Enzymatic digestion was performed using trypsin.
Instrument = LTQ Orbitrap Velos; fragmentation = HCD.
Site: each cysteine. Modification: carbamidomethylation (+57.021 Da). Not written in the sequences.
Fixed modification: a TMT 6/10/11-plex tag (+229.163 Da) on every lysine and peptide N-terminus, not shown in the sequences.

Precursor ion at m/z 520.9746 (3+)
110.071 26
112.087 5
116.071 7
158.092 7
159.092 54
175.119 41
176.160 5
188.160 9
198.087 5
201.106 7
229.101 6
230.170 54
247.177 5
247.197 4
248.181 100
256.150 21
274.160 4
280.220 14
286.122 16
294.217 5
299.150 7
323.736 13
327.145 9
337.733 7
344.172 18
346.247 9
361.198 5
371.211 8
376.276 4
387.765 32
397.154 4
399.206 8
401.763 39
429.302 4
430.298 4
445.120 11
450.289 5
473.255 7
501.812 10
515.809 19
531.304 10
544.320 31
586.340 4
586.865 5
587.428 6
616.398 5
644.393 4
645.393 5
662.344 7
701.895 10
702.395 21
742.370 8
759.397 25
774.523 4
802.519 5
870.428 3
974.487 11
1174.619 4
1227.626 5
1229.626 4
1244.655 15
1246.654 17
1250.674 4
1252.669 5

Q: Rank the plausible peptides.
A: KSQPMGLWR
How sure: very strong
Alternatives: none

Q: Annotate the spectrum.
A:
mz,ion
175.119,y1
361.198,y2
531.304,y4
662.344,y5
759.397,y6
974.487,y8
587.428,b1
294.217,b1(2+)
337.733,b2(2+)
802.519,b3
401.763,b3(2+)
450.289,b4(2+)
515.809,b5(2+)
544.320,b6(2+)
158.092,y1-NH3
344.172,y2-NH3
742.370,y6-NH3
870.428,y7-NH3
774.523,a3
286.122,internal-PMG
399.206,internal-PMGL
112.087,immonium R-NH3
159.092,immonium W
230.170,intact tag